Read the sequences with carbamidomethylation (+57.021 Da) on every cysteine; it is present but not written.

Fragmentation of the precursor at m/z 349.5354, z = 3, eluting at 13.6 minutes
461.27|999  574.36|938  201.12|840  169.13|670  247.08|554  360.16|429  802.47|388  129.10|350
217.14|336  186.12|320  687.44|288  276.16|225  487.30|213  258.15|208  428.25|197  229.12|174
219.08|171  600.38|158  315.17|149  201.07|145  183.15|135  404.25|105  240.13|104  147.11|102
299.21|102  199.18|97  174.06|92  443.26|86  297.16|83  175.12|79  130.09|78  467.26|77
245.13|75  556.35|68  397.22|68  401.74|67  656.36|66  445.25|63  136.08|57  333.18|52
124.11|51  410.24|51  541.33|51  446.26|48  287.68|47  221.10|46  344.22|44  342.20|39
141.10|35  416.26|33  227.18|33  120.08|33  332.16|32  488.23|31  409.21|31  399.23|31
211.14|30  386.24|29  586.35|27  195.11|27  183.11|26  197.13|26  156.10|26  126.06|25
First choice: LMDIIGKEK, 99%
PTMs: none; Molecular formula: C46H83N11O14S; Monoisotopic mass: 1045.5842 Da; Precursor error: +0.2 ppm; Explained intensity: 76%; Bond coverage: 8 of 8; Protein match: ATP-dependent RNA helicase DDX4 (Ddx4, Q61496); Precursor neutral mass: 1045.584 Da
Peak identities: y1 +K = 147.11 | y2 +E = 276.16 | y3 +K = 404.25 | y4 +G = 461.27 | y5 +I = 574.36 | y5^2 = 287.68 | y6 +I = 687.44 | y6^2 = 344.22 | y7 +D = 802.47 | y7^2 = 401.74 | y8^2 +M = 467.26 | b2 +LM = 245.13 | b3 +D = 360.16 | y1-H2O = 129.10 | y1-NH3 = 130.09 | y2-H2O = 258.15 | y3-H2O = 386.24 | y4-H2O = 443.26 | y5-H2O = 556.35 | a2 = 217.14 | a3 = 332.16 | internal GK = 186.12 | internal II-CO = 199.18 | internal DI-CO = 201.12 | internal MD-CO = 219.08 | internal II = 227.18 | internal DI = 229.12 | internal MD = 247.08 | internal GKE-H2O = 297.16 | internal IGK = 299.21 | internal GKE = 315.17 | internal DII = 342.20 | internal DIIG = 399.23 | internal IGKE = 428.25

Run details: The sample was prepared from Mus musculus. The sample: material: chromatoid body from testis; genotype: control (Smg6 floxed, Ngn3-Cre negative); extract: DDX4 immunoprecipitation (chromatoid body isolation). Proteins were cut into peptides with trypsin. Precursors were fragmented using HCD; instrument: LTQ Orbitrap Elite.